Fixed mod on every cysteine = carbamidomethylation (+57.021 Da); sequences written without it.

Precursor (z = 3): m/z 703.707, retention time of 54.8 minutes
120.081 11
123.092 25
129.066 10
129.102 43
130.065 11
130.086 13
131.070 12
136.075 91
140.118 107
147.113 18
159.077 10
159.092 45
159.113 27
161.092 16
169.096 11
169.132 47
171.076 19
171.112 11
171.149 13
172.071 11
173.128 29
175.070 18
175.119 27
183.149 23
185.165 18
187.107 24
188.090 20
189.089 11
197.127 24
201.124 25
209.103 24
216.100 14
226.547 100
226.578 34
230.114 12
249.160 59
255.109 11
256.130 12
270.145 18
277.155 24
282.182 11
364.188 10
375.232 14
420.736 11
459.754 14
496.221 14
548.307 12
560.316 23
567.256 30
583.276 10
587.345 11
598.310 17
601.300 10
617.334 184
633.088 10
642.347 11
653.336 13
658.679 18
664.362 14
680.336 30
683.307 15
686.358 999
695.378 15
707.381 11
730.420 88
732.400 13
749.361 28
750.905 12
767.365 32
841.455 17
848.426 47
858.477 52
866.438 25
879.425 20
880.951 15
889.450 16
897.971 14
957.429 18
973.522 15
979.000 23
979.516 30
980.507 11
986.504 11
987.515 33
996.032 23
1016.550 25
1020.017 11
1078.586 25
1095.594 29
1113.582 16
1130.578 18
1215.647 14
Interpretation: ASAEHALSVLNGTQLGGQSIR (confidence 0.99)
Theoretical neutral mass: 2108.0974 Da; Explained intensity: 22%; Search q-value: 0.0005; Residues whose order the peaks leave open: A1-S2, E4-H5, G12-T13, G17-Q18, S19-I20
Ion assignments:
mz,ion
175.119,y_1
375.232,y_3
560.316,y_5
617.334,y_6
730.420,y_7
858.477,y_8
1016.550,y_10
1130.578,y_11
159.077,b_2
230.114,b_3
496.221,b_5
567.256,b_6
680.336,b_7
767.365,b_8
866.438,b_9
979.516,b_10
841.455,y_8-NH3
420.736,y_8-H2O^2+
1113.582,y_11-NH3
749.361,b_8-H2O
848.426,b_9-H2O

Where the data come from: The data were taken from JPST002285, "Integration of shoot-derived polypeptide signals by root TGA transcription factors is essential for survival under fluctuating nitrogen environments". The biological material was derived from Arabidopsis thaliana. The sample was digested using trypsin. Data were collected with HCD fragmentation on Orbitrap Exploris 480.